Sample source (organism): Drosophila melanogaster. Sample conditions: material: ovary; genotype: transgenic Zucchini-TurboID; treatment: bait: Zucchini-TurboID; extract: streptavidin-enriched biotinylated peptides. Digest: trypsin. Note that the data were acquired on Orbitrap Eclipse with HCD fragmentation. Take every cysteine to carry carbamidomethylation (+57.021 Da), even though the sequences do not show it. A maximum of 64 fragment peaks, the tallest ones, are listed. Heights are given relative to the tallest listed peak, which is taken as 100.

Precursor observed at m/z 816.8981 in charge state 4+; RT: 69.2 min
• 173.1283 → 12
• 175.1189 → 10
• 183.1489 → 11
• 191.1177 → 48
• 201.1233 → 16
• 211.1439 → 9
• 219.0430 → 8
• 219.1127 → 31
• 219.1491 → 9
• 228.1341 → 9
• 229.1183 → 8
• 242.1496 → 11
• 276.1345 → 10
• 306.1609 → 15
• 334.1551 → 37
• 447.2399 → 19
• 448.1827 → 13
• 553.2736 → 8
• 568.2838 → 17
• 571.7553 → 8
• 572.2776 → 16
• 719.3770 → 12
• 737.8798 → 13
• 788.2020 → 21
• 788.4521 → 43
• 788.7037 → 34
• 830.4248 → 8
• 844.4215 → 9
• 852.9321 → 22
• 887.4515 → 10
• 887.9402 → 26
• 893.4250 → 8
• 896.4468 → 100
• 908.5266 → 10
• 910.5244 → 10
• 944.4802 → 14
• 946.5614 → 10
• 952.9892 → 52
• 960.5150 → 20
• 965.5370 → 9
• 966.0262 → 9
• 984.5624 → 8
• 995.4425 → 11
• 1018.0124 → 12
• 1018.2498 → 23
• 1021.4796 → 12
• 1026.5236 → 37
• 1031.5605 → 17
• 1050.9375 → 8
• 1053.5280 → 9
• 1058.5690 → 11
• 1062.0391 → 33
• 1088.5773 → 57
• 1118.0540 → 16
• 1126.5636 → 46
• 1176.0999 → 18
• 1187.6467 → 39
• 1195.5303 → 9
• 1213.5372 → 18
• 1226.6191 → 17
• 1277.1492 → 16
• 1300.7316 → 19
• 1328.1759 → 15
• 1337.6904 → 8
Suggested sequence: FAGGDYTTTVEAFISASGRAIQGATSHHLGQN (prob. 90%)
Modifications: none; Molecular formula: C141H214N42O48; Mass error: +1.1 ppm; Bonds covered: 15 of 31; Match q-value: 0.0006; Precursor neutral mass: 3263.563 Da; Cleavage: one end was not made by the enzyme; Residues whose order the peaks leave open: F1-A2, G4-D5, Y6-T7, A16-Q22, G23-A24, T25-H27, H28-N32
Fragment assignments:
568.2838 y5
893.4250 y8
1021.4796 y10
852.9321 y17^2
896.4468 y18^2
952.9892 y19^2
1026.5236 y20^2
1062.0391 y21^2
1126.5636 y22^2
1176.0999 y23^2
1226.6191 y24^2
1277.1492 y25^2
219.1127 b2
276.1345 b3
448.1827 b5
1213.5372 b12
844.4215 y17-NH3^2
887.9402 y18-NH3^2
944.4802 y19-NH3^2
1018.0124 y20-NH3^2
1053.5280 y21-NH3^2
1118.0540 y22-NH3^2
995.4425 b10-H2O
1195.5303 b12-H2O
191.1177 a2
173.1283 int. TV-CO
201.1233 int. TV
229.1183 int. VE
242.1496 int. IQ